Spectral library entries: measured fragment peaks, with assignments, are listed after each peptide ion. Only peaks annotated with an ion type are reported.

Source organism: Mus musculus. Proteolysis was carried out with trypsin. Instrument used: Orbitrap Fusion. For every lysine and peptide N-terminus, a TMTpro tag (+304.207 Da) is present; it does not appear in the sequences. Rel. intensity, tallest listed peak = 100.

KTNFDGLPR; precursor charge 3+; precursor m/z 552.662
120.0811	11	imm. F
175.1195	12	y1
255.1459	28	y2-NH3
272.1725	17	y2
442.2787	100	y4
476.8081	10	b3^2
557.3049	9	y5
636.3661	26	b6^2
919.4638	19	y8
Conf.: confident

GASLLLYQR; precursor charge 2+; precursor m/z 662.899
136.0760	42	imm. Y
175.1193	85	y1
286.1519	14	y2-NH3
303.1783	16	y2
305.2161	14	whole tag
314.2087	11	int SLL
433.2730	15	b2
449.2154	31	y3-NH3
466.2424	17	y3
520.3065	33	b3
579.3265	17	y4
633.3909	100	b4
692.4101	17	y5
746.4761	90	b5
859.5589	39	b6
892.5263	12	y7
Conf.: confident

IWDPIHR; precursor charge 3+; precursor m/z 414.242
110.0715	42	imm. H
158.0927	7	y1-NH3
159.0920	100	imm. W
175.1193	69	y1
251.1507	8	int IH
261.6612	5	y4^2
294.1677	7	y2-H2O
295.1520	28	y2-NH3
305.2152	44	whole tag
312.1787	59	y2
348.2048	5	int PIH
390.3048	49	a1
418.2998	77	b1
425.2632	39	y3
505.2894	10	y4-NH3
522.3164	66	y4
604.3810	7	b2
719.4073	18	b3
Conf.: confident

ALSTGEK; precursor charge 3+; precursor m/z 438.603
141.0663	8	int TG-H2O
159.0770	11	int TG
187.0720	6	int GE
226.1645	4	y1^2
281.6808	5	y2-H2O^2
305.2156	21	whole tag
348.2579	17	a1
376.2529	100	b1
451.3216	54	y1
461.3424	7	a2
489.3372	34	b2
548.3749	4	a3
558.3589	25	b3-H2O
562.3539	6	y2-H2O
576.3695	13	b3
580.3643	9	y2
619.3753	2	y3-H2O
637.3856	13	y3
659.4063	2	b4-H2O
677.4170	3	b4
734.4384	3	b5
Conf.: confident